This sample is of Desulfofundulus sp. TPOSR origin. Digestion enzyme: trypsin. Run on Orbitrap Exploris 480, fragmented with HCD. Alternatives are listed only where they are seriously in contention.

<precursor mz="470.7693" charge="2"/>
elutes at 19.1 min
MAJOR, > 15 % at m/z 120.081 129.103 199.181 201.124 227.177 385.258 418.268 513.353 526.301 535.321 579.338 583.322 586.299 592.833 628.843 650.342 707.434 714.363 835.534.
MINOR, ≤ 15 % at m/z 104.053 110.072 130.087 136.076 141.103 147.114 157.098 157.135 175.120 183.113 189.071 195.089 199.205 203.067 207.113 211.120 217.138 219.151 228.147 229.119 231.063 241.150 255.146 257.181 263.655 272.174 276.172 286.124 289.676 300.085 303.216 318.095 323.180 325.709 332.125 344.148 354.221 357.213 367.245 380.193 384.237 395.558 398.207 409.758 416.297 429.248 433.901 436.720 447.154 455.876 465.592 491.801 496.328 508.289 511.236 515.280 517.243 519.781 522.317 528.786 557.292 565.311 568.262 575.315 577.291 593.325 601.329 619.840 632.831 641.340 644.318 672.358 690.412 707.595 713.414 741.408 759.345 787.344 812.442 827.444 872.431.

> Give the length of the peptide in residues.
Length: 10 residues.

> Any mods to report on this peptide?
Modifications to report: none.

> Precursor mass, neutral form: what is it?
Take the m/z, subtract 1.00728, multiply what remains by 2, and you get 939.524 Da.

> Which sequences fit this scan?
LIMGPPGAGK (near certain, 99%)

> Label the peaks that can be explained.
714.363 is y8, 199.181 is a2, 129.103 is y1-H2O, 583.322 is y7, 526.301 is y6, 227.177 is b2, 429.248 is y5, 104.053 is immonium M, 827.444 is y9, 263.655 is y6++, 286.124 is int(MGP), 147.114 is y1, 380.193 is int(PPGAG), 130.087 is y1-NH3